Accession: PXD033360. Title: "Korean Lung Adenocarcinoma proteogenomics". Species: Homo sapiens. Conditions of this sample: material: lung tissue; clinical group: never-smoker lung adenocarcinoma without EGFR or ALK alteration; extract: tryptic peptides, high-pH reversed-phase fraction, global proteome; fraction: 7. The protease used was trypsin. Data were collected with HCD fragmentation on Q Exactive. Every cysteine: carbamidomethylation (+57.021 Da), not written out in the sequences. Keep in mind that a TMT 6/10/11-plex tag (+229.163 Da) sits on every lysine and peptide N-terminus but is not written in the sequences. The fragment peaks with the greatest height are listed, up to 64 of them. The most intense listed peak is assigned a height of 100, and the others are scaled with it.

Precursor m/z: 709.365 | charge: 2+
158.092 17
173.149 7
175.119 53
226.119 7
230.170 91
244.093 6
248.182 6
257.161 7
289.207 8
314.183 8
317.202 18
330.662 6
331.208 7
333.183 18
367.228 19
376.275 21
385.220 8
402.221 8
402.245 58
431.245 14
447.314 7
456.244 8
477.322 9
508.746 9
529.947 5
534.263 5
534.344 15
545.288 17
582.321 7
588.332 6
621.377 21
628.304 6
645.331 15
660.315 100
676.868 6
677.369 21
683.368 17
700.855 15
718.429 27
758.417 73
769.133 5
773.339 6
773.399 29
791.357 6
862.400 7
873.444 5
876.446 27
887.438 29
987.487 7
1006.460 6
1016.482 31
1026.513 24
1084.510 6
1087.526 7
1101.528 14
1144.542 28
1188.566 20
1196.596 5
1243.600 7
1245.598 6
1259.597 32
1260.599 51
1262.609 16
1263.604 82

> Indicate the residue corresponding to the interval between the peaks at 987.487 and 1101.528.
Subtraction gives 114.041, which matches the residue mass of asparagine (N) (114.043).

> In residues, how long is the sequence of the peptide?
Peptide length = 11 residues.

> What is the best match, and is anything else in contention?
SNNDINEAGVR
Confidence: very strong

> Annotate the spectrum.
660.315 b4; 230.170 intact tag; 758.417 y7; 402.245 y4; 175.119 y1; 1016.482 b7; 887.438 b6; 773.399 b5; 1144.542 b9; 317.202 b1; 158.092 y1-17; 545.288 b3; 700.855 prec-17(2+); 645.331 y6; 1101.528 y10; 431.245 b2; 385.220 y4-17; 314.183 y3-17; 289.207 a1; 1243.600 b10; 257.161 y2-17; 331.208 y3; 987.487 y9; 1087.526 b8; 244.093 int(NE); 628.304 y6-17; 1084.510 y10-17; 873.444 y8

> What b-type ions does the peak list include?
b1, b2, b3, b4, b5, b6, b7, b8, b9 and b10.

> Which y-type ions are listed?
y1, y3, y4, y6, y7, y8, y9 and y10.